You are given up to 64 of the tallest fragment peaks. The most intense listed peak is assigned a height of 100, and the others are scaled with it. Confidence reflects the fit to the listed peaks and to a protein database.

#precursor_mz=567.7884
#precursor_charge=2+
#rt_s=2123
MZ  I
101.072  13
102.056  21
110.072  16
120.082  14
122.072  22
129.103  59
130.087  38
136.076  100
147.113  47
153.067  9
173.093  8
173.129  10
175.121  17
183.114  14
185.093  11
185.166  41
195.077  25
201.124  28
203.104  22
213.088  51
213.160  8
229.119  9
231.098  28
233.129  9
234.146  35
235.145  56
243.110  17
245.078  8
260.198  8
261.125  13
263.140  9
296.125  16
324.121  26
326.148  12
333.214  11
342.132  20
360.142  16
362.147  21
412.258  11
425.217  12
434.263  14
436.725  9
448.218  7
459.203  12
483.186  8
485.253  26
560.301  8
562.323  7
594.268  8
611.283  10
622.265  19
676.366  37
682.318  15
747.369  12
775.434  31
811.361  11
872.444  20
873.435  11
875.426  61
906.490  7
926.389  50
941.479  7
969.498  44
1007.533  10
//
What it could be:
1. (ac)-STEVNQTVSK | near certain, 99%
PTMs: acetylation on the N-terminus
Formula: C46H79N13O20
Theoretical neutral mass: 1133.5564 Da
Precursor error: +5.1 ppm
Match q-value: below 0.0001
From protein: Mitochondrial fission process protein 1 (CAALFM_CR05450CA, A0A1D8PT01)
Protein positions: 2-11
Organism: Candida albicans
Residues whose order the peaks leave open: S1-T2
What each peak is:
129.103 → y1-18
213.088 → b2-18
147.113 → y1
130.087 → y1-17
676.366 → y6
234.146 → y2
775.434 → y7
231.098 → b2
203.104 → a2
102.056 → a1
342.132 → b3-18
360.142 → b3
434.263 → y4
101.072 → imm Q
333.214 → y3
562.323 → y5

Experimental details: The sample analysed here came from Candida albicans. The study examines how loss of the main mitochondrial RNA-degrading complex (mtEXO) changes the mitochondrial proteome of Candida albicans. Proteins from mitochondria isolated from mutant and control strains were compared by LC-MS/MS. Conditions of this sample: material: isolated mitochondria; extract: FASP trypsin digest. The protease here was trypsin. For these measurements the instrument was LTQ Orbitrap Elite and fragmentation was done by HCD.